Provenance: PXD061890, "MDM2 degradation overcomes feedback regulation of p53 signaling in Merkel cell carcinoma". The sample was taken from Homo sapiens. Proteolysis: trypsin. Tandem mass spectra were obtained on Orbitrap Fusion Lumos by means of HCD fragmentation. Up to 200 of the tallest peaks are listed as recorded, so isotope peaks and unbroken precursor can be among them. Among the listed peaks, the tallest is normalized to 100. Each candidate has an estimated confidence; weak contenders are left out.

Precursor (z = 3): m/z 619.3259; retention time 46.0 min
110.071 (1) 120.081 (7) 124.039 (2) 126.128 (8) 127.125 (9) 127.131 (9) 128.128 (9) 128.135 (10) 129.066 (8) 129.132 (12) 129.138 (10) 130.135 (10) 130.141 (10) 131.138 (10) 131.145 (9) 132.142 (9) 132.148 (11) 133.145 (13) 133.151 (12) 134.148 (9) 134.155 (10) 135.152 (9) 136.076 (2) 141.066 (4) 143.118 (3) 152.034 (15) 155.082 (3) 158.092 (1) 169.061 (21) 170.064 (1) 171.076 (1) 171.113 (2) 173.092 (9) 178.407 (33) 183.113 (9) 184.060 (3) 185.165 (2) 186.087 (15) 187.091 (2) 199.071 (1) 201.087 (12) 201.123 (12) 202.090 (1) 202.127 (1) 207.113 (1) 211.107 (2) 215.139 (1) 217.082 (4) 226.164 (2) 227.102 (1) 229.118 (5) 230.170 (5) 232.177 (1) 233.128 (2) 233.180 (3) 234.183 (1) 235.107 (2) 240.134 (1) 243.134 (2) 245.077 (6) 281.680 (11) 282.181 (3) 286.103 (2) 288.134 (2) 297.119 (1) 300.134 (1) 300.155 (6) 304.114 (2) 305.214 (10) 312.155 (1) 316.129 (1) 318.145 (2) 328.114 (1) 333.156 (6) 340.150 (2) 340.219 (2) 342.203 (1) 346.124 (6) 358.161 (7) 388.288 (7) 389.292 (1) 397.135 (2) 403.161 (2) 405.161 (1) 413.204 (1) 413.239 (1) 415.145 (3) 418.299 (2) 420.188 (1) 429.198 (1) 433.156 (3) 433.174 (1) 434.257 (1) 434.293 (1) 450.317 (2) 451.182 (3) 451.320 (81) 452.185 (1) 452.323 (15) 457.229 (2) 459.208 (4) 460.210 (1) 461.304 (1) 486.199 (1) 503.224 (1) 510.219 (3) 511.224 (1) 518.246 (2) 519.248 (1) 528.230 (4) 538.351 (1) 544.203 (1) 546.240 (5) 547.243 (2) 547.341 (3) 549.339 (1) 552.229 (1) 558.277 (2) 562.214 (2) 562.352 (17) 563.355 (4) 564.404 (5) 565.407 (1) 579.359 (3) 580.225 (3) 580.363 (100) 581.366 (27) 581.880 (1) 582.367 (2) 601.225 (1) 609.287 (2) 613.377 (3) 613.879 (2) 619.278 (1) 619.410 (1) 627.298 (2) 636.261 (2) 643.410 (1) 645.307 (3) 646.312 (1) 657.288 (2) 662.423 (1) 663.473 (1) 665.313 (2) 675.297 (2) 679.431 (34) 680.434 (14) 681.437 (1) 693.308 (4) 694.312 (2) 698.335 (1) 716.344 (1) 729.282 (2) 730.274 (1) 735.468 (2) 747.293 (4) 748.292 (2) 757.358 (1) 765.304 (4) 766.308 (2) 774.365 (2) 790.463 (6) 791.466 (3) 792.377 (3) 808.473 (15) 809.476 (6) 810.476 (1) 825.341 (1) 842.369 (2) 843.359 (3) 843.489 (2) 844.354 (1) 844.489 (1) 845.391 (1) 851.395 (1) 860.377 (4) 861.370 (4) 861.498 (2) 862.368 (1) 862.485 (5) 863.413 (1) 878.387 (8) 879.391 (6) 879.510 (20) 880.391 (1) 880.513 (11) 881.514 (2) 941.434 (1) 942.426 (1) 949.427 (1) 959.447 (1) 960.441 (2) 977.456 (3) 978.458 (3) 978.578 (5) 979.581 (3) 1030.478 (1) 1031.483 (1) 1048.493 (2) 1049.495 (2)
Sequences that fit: {"GQFSTDELVAEVEK(tmtpro)": 0.99}
Theoretical neutral mass: 1854.9536 Da
Share of listed intensity explained: 78%
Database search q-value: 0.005
Explained peaks: 120.08 (imm(F)), 126.13 (reporter), 127.13 (reporter), 127.13 (reporter), 128.13 (reporter), 128.14 (reporter), 129.13 (reporter), 129.14 (reporter), 130.14 (reporter), 130.14 (reporter), 131.14 (reporter), 131.15 (reporter), 132.14 (reporter), 132.15 (reporter), 133.15 (reporter), 133.15 (reporter), 134.15 (reporter), 134.16 (reporter), 135.15 (reporter), 143.12 (int(VA-CO)), 158.09 (a2), 169.06 (b2-NH3), 170.06 (b2-NH3 isotope), 171.11 (int(VA)), 173.09 (int(AE-CO)), 186.09 (b2), 187.09 (b2 isotope), 199.07 (int(TD-H2O)), 201.09 (int(AE)), 201.12 (int(EV-CO)), 202.09 (int(AE) isotope), 202.13 (int(EV-CO) isotope), 207.11 (int(FS-CO)), 211.11 (int(EV-H2O)), 215.14 (int(EL-CO)), 217.08 (int(TD)), 226.16 (y1++), 229.12 (int(EV)), 235.11 (int(FS)), 243.13 (int(EL)), 245.08 (int(DE)), 281.68 (y2-H2O++), 282.18 (y2-H2O++ isotope), 286.10 (int(STD-H2O)), 300.16 (int(VAE)), 304.11 (int(STD)), 305.21 (intact tag), 316.13 (b3-NH3), 328.11 (int(TDE-H2O)), 333.16 (b3), 340.15 (int(DEL-H2O)), 340.22 (y3++), 342.20 (int(ELV)), 346.12 (int(TDE)), 358.16 (int(DEL)), 403.16 (b4-NH3), 413.24 (int(ELVA)), 420.19 (b4), 429.20 (int(AEVE)), 433.16 (int(STDE)), 434.29 (y1-NH3), 451.18 (int(FSTD)), 451.32 (y1), 452.19 (int(FSTD) isotope), 452.32 (y1 isotope), 457.23 (int(DELV)), 459.21 (int(TDEL)), 460.21 (int(TDEL) isotope), 503.22 (b5-H2O), 562.35 (y2-H2O), 563.36 (y2-H2O isotope), 580.36 (y2), 581.37 (y2 isotope), 582.37 (y2 2nd isotope), 636.26 (b6), 679.43 (y3), 680.43 (y3 isotope), 681.44 (y3 2nd isotope), 747.29 (b7-H2O), 748.29 (b7-H2O isotope), 765.30 (b7), 766.31 (b7 isotope), 790.46 (y4-H2O), 791.47 (y4-H2O isotope), 808.47 (y4), 809.48 (y4 isotope), 810.48 (y4 2nd isotope), 860.38 (b8-H2O), 861.37 (b8-NH3), 861.50 (y5-H2O), 862.37 (b8-NH3 isotope), 862.49 (y5-NH3), 878.39 (b8), 879.39 (b8 isotope), 879.51 (y5), 880.39 (b8 2nd isotope), 880.51 (y5 isotope), 881.51 (y5 2nd isotope), 959.45 (b9-H2O), 977.46 (b9), 978.46 (b9 isotope), 978.58 (y6), 979.58 (y6 isotope), 1030.48 (b10-H2O), 1031.48 (b10-H2O isotope), 1048.49 (b10), 1049.50 (b10 isotope)